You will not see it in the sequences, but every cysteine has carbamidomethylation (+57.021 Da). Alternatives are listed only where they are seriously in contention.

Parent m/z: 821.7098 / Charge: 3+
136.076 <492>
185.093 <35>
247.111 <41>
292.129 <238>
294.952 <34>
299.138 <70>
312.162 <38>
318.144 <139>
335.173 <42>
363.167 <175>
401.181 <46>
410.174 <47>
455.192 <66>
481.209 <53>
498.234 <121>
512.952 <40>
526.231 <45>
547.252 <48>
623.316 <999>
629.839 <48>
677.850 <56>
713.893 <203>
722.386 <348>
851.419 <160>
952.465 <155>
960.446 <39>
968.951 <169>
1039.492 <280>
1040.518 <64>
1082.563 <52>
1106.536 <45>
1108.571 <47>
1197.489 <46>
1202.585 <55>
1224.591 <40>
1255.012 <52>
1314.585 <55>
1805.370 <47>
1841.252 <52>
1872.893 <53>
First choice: GAYYAPGYTQTSYSTEVPSTYR as its M+1 isotope, 0.90
Modifications: none; Molecular formula: C111H156N26O38; Protein match: BAG family molecular chaperone regulator 4 (BAG4, O95429); Position in protein: 153-174; Order not fixed by the main ion series: G1-Y3, P6-S12, P18-R22
Fragment ions: 136.076 is immonium Y, 185.093 is int. PS, 292.129 is b3+, 312.162 is y5++, 318.144 is int. PGY, 455.192 is b4+, 498.234 is a5+, 526.231 is b5+, 547.252 is int. PGYTQ, 623.316 is y5+, 722.386 is y6+, 851.419 is y7+, 952.465 is y8+, 960.446 is y17-NH3++, 968.951 is y17++, 1039.492 is y9+, 1202.585 is y10+

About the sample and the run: Organism: Homo sapiens. Acquired with HCD fragmentation.